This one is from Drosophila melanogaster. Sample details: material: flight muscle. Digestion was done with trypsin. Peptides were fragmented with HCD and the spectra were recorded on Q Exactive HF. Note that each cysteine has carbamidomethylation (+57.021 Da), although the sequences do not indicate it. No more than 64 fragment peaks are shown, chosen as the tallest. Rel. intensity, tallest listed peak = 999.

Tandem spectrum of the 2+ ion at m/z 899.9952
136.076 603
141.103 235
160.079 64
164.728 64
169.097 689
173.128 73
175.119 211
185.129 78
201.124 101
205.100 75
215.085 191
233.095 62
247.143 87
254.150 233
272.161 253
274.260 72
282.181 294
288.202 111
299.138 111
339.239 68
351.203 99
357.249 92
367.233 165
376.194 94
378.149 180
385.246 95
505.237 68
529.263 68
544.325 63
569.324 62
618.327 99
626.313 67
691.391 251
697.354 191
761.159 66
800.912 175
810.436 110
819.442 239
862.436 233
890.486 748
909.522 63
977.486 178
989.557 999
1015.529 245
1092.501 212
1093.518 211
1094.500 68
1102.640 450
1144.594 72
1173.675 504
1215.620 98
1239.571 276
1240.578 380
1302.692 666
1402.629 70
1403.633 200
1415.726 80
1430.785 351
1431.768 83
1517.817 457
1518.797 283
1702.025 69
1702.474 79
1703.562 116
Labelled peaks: a2 141.103; b2 169.097; internal-LS-CO 173.128; y1 175.119; internal-AL 185.129; internal-LS 201.124; internal-ALS-H2O 254.150; internal-ALS 272.161; b3 282.181; y2 288.202; b4-H2O 351.203; y4 544.325; b6 626.313; y5 691.391; b7 697.354; b8 810.436; y6 819.442; y7 890.486; y8 989.557; y9 1102.640; y10 1173.675; y12 1430.785; y13 1517.817
Proposed peptides:
  PALSQEAIVAQFQQLR, very high
Modifications: none; Theoretical neutral mass: 1797.9737 Da; Intensity explained: 52%; Bond coverage: 12 of 15; From protein: Probable prefoldin subunit 2 (Pfdn2, Q9VTE5); Position in protein: 8-23; Measured neutral mass: 1797.976 Da